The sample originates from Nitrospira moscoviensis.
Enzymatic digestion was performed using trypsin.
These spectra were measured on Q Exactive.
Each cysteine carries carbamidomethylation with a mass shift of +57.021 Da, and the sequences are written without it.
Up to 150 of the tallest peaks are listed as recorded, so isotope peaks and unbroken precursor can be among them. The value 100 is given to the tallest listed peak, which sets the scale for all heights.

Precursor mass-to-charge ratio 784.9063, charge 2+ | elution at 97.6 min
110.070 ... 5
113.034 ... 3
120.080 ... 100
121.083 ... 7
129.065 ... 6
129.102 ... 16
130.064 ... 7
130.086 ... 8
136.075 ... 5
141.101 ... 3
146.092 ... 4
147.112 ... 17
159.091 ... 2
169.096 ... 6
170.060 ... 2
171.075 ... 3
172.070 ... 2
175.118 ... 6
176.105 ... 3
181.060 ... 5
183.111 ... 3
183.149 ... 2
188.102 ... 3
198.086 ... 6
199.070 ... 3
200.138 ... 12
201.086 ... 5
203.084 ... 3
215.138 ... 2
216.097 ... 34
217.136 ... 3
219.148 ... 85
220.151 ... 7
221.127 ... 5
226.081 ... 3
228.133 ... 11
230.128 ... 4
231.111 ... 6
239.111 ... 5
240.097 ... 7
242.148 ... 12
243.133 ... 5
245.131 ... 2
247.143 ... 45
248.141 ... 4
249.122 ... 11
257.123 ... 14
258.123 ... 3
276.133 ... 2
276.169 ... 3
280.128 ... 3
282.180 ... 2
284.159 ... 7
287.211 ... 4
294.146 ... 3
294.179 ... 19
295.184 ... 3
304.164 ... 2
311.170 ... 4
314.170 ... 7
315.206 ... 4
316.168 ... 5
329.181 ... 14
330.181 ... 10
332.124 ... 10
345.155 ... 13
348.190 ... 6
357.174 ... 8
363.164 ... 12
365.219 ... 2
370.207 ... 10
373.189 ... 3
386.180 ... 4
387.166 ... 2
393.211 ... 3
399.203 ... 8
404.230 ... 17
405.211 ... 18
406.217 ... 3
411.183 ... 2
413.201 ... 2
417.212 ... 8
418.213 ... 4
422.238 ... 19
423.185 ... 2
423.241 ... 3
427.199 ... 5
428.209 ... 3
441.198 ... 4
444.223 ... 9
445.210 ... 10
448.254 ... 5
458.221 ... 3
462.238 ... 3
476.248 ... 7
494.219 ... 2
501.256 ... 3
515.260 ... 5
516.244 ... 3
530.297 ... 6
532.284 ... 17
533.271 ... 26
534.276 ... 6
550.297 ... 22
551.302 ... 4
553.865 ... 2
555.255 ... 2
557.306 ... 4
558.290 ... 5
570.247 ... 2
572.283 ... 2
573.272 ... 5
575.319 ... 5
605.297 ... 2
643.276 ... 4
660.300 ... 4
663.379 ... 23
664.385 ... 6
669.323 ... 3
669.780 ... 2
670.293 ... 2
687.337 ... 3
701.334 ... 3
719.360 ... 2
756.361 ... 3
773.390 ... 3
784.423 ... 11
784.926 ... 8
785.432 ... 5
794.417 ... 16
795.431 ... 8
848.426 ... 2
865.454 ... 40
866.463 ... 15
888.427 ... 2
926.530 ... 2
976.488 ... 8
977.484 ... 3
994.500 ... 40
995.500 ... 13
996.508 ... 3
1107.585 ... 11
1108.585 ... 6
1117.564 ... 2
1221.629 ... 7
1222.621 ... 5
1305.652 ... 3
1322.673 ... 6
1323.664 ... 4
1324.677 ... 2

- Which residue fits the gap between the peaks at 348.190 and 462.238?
  Taking the difference yields 114.048, in agreement with asparagine (N), residue mass 114.043.

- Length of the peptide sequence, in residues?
  Residues: 13.

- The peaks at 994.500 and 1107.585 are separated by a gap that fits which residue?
  gap=113.085; residue=leucine or isoleucine (L/I); residue mass=113.084

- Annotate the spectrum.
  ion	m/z
y1 +K	147.11
y2 +F	294.18
y3 +Q	422.24
y4 +Q	550.30
y5 +I	663.38
y6 +M	794.42
y7 +A	865.45
y8 +E	994.50
y9 +L	1107.59
y10 +N	1221.63
y11 +T	1322.67
b2 +VF	247.14
b3 +T	348.19
b4 +N	462.24
b5 +L	575.32
y1-18	129.10
y1-17	130.09
y2-18	276.17
y3-18	404.23
y3-17	405.21
y4-18	532.28
y4-17	533.27
y7-17	848.43
y8-18	976.49
y11-17	1305.65
b4-18	444.22
b4-17	445.21
b5-18	557.31
b5-17	558.29
b6-17	687.34
b8-18	888.43
a2	219.15
internal-TN-28	188.10
internal-TN-18	198.09
internal-NL-28	200.14
internal-EA	201.09
internal-AM	203.08
internal-LE-28	215.14
internal-TN	216.10
internal-MI-28	217.14
internal-FT-28	221.13
internal-NL	228.13
internal-FT-18	231.11
internal-IQ	242.15
internal-LE	243.13
internal-MI	245.13
internal-FT	249.12
internal-QQ	257.12
internal-QF	276.13
internal-TNL-18	311.17
internal-LEA	314.17
internal-AMI	316.17
internal-TNL	329.18
internal-EAM	332.12
internal-FTN-18	345.16
internal-NLE	357.17
internal-FTN	363.16
internal-IQQ	370.21
internal-MIQ	373.19
internal-NLEA	428.21
internal-TNLE	458.22
internal-FTNL	476.25
immonium F	120.08
immonium F 13C	121.08
a2 13C	220.15
y2 13C	295.18
y3-17 13C	406.22
y3 13C	423.24
y4-17 13C	534.28
y4 13C	551.30
y5 13C	664.39
y7 13C	866.46
y8-18 13C	977.48
y8 13C	995.50
y8 13C2	996.51
y9 13C	1108.59
y10 13C	1222.62

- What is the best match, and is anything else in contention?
  VFTNLEAMIQQFK
Assignment confidence: 99%